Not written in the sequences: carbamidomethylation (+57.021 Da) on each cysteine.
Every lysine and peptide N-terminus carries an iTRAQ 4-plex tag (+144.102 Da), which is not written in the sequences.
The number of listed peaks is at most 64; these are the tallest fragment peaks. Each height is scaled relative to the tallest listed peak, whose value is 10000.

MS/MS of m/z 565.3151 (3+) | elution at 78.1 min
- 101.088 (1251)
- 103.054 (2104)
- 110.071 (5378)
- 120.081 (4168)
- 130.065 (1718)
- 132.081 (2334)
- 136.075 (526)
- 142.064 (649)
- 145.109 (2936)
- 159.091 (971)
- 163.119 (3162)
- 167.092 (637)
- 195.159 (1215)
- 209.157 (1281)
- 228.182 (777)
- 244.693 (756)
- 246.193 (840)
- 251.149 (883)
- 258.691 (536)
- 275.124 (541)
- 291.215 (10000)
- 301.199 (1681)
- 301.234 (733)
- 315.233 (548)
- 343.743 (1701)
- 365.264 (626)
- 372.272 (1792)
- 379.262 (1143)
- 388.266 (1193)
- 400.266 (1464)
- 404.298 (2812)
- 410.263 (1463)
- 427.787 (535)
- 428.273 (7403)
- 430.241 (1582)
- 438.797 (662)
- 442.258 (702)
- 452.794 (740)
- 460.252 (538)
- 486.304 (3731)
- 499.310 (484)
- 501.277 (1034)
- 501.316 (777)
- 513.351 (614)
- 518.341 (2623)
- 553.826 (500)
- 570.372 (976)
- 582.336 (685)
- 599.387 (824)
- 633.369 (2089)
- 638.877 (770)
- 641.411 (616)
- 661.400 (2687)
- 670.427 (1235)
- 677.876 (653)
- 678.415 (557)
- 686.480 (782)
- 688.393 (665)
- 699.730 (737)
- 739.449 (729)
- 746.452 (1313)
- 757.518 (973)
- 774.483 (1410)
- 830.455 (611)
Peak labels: [(110.07, "imm H"), (145.11, "tag ion"), (159.09, "imm W"), (291.22, "y1"), (410.26, "y2-H2O"), (428.27, "y2"), (486.30, "b3"), (599.39, "b4"), (670.43, "b5"), (678.42, "y4"), (830.46, "b6")]
Putative peptide: LLDIACWIHHK
Assignment confidence: confident
Chemical formula: C73[13C]6H124N20[15N]2O17S
Monoisotopic mass: 1692.9378 Da
Error: -8.4 ppm
Intensity explained: 36%
Backbone bonds with an ion: 7 of 10
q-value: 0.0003
Taxon: Homo sapiens
Order taken from the database: L1-D3, I8-H9

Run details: Sample source (organism): Homo sapiens. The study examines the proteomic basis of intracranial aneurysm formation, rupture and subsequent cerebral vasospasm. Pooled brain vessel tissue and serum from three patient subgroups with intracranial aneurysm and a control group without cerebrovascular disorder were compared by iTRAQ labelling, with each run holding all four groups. Conditions of this sample: material: brain vessel tissue; groups in itraq mix: control and three intracranial aneurysm subgroups (pooled). enzyme=trypsin. Which instrument and fragmentation? LTQ Orbitrap and HCD.